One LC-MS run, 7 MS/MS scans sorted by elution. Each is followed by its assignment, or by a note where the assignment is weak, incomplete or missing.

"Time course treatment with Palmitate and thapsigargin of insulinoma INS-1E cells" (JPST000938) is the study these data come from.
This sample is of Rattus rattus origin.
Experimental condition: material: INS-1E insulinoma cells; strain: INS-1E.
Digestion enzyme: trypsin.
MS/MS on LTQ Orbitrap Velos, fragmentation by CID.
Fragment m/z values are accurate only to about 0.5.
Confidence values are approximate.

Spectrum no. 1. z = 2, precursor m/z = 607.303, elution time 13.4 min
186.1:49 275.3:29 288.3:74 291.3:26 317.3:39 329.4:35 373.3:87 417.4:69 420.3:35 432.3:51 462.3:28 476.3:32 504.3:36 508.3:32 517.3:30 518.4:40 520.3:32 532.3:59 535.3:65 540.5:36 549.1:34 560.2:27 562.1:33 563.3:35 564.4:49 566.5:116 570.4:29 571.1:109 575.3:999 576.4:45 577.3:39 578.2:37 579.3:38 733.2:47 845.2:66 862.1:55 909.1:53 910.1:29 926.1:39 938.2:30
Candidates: {"[iTRAQ8plex]-TEM[Oxidation]DEIR": "70%"}
Peaks accounted for:
288.3: y2+
417.4: y3+
517.3: b2-H2O+
532.3: y4+
535.3: b2+

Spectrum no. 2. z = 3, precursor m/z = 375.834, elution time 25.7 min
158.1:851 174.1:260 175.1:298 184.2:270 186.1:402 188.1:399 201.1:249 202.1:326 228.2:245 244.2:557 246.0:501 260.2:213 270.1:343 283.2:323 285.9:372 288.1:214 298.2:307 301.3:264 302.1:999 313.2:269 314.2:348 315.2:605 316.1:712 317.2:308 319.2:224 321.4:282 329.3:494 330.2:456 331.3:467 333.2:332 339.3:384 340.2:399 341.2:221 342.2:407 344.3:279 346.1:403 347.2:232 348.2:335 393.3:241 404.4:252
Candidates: no confident match

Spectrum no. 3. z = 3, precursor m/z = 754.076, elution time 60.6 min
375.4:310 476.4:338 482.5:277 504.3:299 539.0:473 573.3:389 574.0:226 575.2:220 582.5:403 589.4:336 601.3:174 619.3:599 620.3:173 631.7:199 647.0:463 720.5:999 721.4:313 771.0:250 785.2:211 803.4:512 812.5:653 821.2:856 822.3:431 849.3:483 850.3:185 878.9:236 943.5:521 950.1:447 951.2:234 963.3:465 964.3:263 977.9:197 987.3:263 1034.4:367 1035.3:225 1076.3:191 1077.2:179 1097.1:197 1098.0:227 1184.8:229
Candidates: not identified

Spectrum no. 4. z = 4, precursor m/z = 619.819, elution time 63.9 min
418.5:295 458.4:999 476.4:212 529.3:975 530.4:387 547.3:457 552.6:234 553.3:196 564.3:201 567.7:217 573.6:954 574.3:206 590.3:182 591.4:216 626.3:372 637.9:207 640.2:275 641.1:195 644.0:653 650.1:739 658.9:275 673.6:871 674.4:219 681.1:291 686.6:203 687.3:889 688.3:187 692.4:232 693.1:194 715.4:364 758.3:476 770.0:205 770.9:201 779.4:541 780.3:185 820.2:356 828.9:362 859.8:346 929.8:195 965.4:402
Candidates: no confident match

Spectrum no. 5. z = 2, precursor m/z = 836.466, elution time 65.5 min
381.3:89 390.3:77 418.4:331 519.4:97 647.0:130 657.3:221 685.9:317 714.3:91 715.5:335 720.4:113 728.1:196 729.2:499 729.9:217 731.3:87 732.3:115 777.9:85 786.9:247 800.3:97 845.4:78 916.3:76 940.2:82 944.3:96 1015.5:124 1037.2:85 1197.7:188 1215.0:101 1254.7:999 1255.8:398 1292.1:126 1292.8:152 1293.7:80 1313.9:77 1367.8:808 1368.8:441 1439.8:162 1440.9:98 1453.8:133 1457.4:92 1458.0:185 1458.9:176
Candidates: no peptide assigned

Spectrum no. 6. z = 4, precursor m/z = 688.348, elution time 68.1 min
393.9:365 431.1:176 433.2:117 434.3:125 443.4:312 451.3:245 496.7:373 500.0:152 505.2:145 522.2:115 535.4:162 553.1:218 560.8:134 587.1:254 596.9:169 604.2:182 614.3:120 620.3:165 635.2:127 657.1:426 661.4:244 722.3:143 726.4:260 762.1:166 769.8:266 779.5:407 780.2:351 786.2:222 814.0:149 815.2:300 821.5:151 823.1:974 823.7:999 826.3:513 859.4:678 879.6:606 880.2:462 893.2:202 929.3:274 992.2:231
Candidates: no peptide assigned

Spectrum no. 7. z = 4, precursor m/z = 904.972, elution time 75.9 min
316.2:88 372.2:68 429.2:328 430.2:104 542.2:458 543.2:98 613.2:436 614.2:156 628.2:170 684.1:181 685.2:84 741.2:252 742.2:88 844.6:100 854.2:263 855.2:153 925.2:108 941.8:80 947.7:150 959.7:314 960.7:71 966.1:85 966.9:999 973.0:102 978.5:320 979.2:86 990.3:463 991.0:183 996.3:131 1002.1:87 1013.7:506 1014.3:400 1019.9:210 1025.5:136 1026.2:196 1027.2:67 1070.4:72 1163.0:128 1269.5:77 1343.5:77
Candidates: unknown